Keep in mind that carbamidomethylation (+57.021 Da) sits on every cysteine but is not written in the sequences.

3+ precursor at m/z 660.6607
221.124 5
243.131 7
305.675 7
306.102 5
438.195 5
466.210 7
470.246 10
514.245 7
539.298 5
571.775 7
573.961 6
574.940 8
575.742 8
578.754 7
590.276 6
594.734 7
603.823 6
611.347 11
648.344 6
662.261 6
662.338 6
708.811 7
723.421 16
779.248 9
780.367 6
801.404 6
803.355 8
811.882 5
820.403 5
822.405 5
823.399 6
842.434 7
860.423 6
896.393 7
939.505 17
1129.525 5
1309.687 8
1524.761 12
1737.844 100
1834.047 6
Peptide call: IEPDSESQEEIIHNIAR (90%)
Mods: none | Theoretical neutral mass: 1978.9596 Da | Intensity explained: 36% | Cleavages seen: 4 of 16 | Protein match: BH3-interacting domain death agonist (Bid, P70444) | Species: Mus musculus | Observed mass: 1978.960 Da | Order not fixed by the main ion series: I1-E2, P3-E6, S7-I11, H13-R17
Peak assignments:
y5++	305.675
y6	723.421
y11	1309.687
y15	1737.844
y15-H2O++	860.423

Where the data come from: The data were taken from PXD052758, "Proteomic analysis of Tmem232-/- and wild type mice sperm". The sample under study is from Mus musculus. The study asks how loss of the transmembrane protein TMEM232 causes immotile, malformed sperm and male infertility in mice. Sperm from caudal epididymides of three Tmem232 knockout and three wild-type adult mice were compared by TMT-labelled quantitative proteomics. Recorded for this sample: material: sperm from caudal epididymis; time: 8 weeks old; multiplexed genotypes: Tmem232 knockout and wild type. Cleaved with trypsin. Run on timsTOF Pro. These are deconvoluted peaks, so an ion of higher charge, the precursor included, can appear at its 1+ m/z.